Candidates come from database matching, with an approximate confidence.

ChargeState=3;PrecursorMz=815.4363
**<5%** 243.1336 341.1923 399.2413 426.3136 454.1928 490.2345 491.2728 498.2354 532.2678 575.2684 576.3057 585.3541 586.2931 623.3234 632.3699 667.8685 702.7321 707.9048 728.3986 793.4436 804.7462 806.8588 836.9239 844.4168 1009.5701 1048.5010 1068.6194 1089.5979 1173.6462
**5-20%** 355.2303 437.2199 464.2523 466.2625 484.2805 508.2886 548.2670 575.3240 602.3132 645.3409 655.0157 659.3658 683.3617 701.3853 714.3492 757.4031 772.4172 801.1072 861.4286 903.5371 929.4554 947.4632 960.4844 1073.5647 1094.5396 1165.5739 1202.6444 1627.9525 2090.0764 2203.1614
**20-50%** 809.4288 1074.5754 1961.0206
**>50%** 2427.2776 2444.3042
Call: QLLEPNKIETIAFSNTHFVSR
ID confidence: 0.90
Modifications: none | Molecular formula: C110H174N30O33 | Calculated monoisotopic mass: 2443.2860 Da | Precursor error: +0.5 ppm | Share of listed intensity explained: 44% | Cleavages seen: 8 of 20 | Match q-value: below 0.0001 | Taxon: Flavobacterium johnsoniae | Observed mass: 2443.287 Da | Order not fixed by the main ion series: Q1-L2, P5-I11, S14-T16, F18-R21
Matched peaks: b3 (355.2303), b4-H2O (466.2625), b4 (484.2805), y4 (508.2886), y5 (645.3409), prec-H2O+++ (809.4288), y8-H2O (929.4554), y8 (947.4632), b17-NH3++ (960.4844), y9 (1094.5396), y10 (1165.5739), y17 (1961.0206), y18 (2090.0764), y19 (2203.1614), prec (2444.3042)

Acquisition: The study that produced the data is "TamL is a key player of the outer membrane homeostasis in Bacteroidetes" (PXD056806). The sample under study is from Flavobacterium johnsoniae. Enzymatic digestion was performed using trypsin. The instrument used was timsTOF Pro.